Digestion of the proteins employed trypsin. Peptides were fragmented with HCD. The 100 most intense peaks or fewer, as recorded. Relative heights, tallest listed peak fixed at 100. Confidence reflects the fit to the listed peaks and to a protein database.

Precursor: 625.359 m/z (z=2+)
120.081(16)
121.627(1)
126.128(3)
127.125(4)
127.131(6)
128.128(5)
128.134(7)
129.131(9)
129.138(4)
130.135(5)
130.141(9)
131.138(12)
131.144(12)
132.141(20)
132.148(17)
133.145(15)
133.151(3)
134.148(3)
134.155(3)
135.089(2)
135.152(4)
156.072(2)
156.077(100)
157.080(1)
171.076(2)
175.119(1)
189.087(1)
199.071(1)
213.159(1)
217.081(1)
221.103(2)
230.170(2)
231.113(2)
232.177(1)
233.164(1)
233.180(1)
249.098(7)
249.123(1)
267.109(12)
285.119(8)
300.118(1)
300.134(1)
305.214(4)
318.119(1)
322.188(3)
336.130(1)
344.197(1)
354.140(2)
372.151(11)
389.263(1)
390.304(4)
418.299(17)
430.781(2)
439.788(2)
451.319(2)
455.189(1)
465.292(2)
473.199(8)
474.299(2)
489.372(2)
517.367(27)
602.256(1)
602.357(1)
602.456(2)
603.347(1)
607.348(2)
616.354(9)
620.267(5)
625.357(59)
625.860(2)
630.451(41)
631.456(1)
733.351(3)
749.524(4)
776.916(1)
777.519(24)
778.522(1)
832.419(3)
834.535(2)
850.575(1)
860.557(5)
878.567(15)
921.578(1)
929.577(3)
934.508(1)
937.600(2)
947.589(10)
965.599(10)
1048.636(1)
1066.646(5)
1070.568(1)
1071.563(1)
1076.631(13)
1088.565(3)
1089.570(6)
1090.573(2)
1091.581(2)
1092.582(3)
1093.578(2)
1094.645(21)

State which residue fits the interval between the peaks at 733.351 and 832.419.
The residue matching the gap of 99.068 is valine (V), residue mass 99.068.

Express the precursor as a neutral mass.
1248.703 Da, which is the difference m/z − 1.00728 multiplied by 2.

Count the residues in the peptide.
A total of 8 residues.

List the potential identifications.
(+304.21)-LVLFTSEH
How sure: high
Alternative assignments: -

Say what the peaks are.
y1+ = 156.077 | y2+ = 285.119 | y3+ = 372.151 | y4+ = 473.199 | y5+ = 620.267 | y6+ = 733.351 | y7+ = 832.419 | b1+ = 418.299 | b2+ = 517.367 | b3+ = 630.451 | b4+ = 777.519 | b5+ = 878.567 | b6+ = 965.599 | b7+ = 1094.645 | y2-H2O+ = 267.109 | y3-H2O+ = 354.140 | y4-H2O+ = 455.189 | y5-H2O+ = 602.256 | b5-H2O+ = 860.557 | b6-H2O+ = 947.589 | b7-H2O+ = 1076.631 | a1+ = 390.304 | a2+ = 489.372 | a3+ = 602.456 | a4+ = 749.524 | a5+ = 850.575 | a6+ = 937.600 | a7+ = 1066.646 | prec-H2O++ = 616.354 | prec++ = 625.357 | int. TS-H2O = 171.076 | int. TS = 189.087 | int. SE-H2O = 199.071 | int. VL = 213.159 | int. SE = 217.081 | int. FT-H2O = 231.113 | int. FT = 249.123 | Imm-F = 120.081 | intact tag = 305.214 | tag reporter = 126.128 | tag reporter = 127.125 | tag reporter = 127.131 | tag reporter = 128.128 | tag reporter = 128.134 | tag reporter = 129.131 | tag reporter = 129.138 | tag reporter = 130.135 | tag reporter = 130.141 | tag reporter = 131.138 | tag reporter = 131.144 | tag reporter = 132.141 | tag reporter = 132.148 | tag reporter = 133.145 | tag reporter = 133.151 | tag reporter = 134.148 | tag reporter = 134.155 | tag reporter = 135.152 | y1+ 13C = 157.080 | prec++ 13C = 625.860 | b3+ 13C = 631.456 | b4+ 13C = 778.522

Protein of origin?
Glutamate decarboxylase 1 (Gad1, P48318), residues 281 to 288.

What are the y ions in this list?
y1, y2, y3, y4, y5, y6 and y7.

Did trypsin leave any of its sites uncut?
Count: 0.